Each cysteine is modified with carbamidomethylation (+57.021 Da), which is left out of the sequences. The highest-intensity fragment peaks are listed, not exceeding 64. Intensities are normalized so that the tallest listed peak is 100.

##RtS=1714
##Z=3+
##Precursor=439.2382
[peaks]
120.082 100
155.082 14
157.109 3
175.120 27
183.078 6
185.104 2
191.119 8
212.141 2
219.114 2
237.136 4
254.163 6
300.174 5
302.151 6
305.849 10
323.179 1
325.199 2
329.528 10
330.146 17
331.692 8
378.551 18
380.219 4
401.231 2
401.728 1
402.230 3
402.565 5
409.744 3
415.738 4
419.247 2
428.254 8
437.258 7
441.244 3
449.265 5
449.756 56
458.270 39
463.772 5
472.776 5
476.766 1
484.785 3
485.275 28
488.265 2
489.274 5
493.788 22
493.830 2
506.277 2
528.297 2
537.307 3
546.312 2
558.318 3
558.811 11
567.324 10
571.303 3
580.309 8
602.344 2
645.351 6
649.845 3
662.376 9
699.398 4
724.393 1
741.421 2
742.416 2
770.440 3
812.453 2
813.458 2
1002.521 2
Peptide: (pyro)-QAFAPRPAYRR
Confidence in the match: firm
Could also be: n/a
Mods: cyclisation to pyroglutamate on the N-terminus
Monoisotopic mass: 1314.6945 Da
Intensity explained: 78%
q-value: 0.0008
Source protein: Ras GTPase-activating protein-binding protein 2 (LOC113493164, A0A7E5VES6)
Location: 429-439
Species: Trichoplusia ni
Ion assignments: y1 +R 175.120, y5 662.376, y5 2+ 331.692, y6 2+ +R 409.744, y7 2+ +P 458.270, y8 2+ +A 493.788, y8 3+ 329.528, y9 2+ +F 567.324, y9 3+ 378.551, y10 3+ +A 402.230, b2 +(pyro)-QA 183.078, b3 +F 330.146, b10 2+ 571.303, y1-H2O 157.109, y5-NH3 645.351, y5-NH3 2+ 323.179, y6-NH3 2+ 401.231, y7-NH3 2+ 449.756, y8-NH3 2+ 485.275, y9-NH3 2+ 558.811, a2 155.082, a3 302.151, int AF-CO 191.119, int AF 219.114, int PR 254.163, int APR 325.199, int RPAY 488.265, int PRPAYR 741.421, imm(F) 120.082

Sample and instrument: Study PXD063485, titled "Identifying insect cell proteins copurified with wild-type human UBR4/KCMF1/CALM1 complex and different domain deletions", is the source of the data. Source species: Trichoplusia ni. Experimental condition: strain: High Five cells; material: purified recombinant human UBR4/KCMF1/CALM1 complex with copurified insect proteins; extract: HisTrap affinity and size-exclusion purification. The sample was digested using trypsin. Recorded with HCD fragmentation (instrument: Orbitrap Exploris 480).